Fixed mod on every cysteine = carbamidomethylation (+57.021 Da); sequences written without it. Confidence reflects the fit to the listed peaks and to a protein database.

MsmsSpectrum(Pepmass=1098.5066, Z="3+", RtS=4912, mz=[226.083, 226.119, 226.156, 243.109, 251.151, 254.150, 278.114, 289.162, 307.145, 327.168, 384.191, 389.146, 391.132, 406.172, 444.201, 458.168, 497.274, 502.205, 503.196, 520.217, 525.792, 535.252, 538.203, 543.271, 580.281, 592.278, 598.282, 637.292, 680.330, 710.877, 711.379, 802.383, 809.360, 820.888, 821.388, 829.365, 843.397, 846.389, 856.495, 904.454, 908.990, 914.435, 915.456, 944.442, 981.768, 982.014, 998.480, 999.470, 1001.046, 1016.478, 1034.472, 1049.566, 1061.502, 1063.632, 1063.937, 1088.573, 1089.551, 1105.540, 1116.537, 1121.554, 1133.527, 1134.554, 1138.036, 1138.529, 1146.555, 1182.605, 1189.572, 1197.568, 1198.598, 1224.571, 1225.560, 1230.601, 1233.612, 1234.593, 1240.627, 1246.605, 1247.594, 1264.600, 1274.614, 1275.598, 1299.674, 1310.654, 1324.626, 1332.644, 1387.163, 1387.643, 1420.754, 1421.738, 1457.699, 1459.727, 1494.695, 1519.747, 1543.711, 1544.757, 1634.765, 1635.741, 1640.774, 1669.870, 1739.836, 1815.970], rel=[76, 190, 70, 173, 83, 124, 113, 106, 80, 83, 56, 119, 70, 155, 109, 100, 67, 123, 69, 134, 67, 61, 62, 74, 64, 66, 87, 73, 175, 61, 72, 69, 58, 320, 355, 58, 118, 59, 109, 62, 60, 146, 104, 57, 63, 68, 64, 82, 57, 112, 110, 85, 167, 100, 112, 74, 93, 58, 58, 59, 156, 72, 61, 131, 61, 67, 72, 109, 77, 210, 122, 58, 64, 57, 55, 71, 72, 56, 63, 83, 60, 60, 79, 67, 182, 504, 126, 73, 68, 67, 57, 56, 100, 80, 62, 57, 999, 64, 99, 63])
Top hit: QNYNPQTGIFTCEVPGVYYFAYHVHCK via the M+1 peak
Reliability: 0.90
Modifications: only the fixed ones
Elemental formula: C151H210N38O42S2
Intensity explained: 56%
Backbone bonds with an ion: 19 of 26
Neutral mass: 3292.498 Da (M+1 peak)
Stretches of unproven order: Q1-N2, P5-Q6, G8-I9, F10-T11, C12-E13, G16-V17, C26-K27
Fragment assignments: 1640.77 y13, 1387.64 y10, 821.39 y13^2 13C, 820.89 y13^2, 1224.57 y9, 226.12 internal PQ, 1387.16 y23^2, 680.33 y5, 243.11 b2, 1061.50 y8, 406.17 b3, 914.44 y7, 520.22 b4, 254.15 internal VPG, 502.21 b4-H2O, 389.15 b3-NH3, 843.40 y6, 278.11 internal NY, 1016.48 b9, 444.20 y3, 1543.71 y12, 1739.84 y14, 327.17 internal PQT, 999.47 b9-NH3, 307.15 y2, 226.08 b2-NH3, 543.27 y4, 1247.59 b11-NH3, 1246.61 b11-H2O, 391.13 internal TCE, 503.20 b4-NH3, 497.27 internal PQTGI, 580.28 internal PGVYY, 998.48 b9-H2O, 1274.61 y21^2, 846.39 b7, 1635.74 b14-NH3, 384.19 internal PQTG, 1264.60 b11

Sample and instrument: Sample from Homo sapiens. Experimental condition: material: lung tissue; clinical group: adjacent non-malignant lung tissue; method: nanoLC-MS/MS, Q Exactive Plus, data-dependent, label-free. Enzyme: trypsin. MS/MS fragmentation: HCD.